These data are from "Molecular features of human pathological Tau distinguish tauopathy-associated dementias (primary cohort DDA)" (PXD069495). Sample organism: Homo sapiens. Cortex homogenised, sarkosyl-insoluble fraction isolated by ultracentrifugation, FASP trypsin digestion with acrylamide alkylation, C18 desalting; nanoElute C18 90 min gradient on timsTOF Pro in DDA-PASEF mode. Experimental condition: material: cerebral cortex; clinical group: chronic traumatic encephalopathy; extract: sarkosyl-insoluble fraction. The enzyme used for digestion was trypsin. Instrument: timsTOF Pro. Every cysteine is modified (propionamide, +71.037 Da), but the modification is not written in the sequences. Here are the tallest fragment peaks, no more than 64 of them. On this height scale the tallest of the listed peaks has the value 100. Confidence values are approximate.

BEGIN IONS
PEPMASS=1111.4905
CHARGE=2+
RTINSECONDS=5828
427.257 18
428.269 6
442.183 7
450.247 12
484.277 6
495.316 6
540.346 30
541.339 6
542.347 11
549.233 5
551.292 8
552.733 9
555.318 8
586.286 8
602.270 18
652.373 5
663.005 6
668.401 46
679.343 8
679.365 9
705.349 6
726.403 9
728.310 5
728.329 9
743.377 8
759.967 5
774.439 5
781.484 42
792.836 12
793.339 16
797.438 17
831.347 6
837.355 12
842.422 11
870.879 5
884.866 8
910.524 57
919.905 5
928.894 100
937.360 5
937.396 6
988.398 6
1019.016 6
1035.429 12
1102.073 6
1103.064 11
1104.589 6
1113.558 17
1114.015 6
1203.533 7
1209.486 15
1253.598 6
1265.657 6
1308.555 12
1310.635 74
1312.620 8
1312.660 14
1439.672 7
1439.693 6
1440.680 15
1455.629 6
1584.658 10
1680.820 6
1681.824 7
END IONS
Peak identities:
* 551.292 = y5
* 831.347 = b8
* 1035.429 = b10 +GF
* 1209.486 = b11 +C
* 1308.555 = b12 +V
* 1455.629 = b13 +F
* 1584.658 = b14 +E
Proposed peptides:
1) VPAFEGDDGFCVFESNAIAY, probability 90%
Modifications: only the fixed ones; Theoretical neutral mass: 2220.9674 Da; Mass error: -0.4 ppm; Cleavages seen: 7 of 19; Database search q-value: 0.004; From protein: Elongation factor 1-gamma (EEF1G, P26641); Cleavage: one end was not made by the enzyme; Stretches of unproven order: V1-D8, G9-F10, N16-Y20